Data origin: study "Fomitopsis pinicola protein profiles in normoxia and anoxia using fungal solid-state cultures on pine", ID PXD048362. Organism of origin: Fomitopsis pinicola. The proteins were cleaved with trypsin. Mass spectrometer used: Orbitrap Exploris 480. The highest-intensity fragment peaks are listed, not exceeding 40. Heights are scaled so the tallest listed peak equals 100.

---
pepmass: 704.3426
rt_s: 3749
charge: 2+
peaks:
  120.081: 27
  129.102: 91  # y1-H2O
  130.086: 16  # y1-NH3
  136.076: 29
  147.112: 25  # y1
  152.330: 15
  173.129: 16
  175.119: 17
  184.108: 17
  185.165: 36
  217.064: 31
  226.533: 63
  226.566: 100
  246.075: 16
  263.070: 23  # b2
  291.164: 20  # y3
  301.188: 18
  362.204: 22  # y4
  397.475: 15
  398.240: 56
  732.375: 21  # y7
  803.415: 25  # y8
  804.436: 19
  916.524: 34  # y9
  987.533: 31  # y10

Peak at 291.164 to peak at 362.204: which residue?
With a residue mass of 71.037, alanine (A) matches the gap of 71.040.

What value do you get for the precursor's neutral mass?
In daltons, 1406.671, from (m/z − 1.00728) × 2.

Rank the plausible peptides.
1. M[Oxidation]DGTALAQEIASGK (prob. 99%)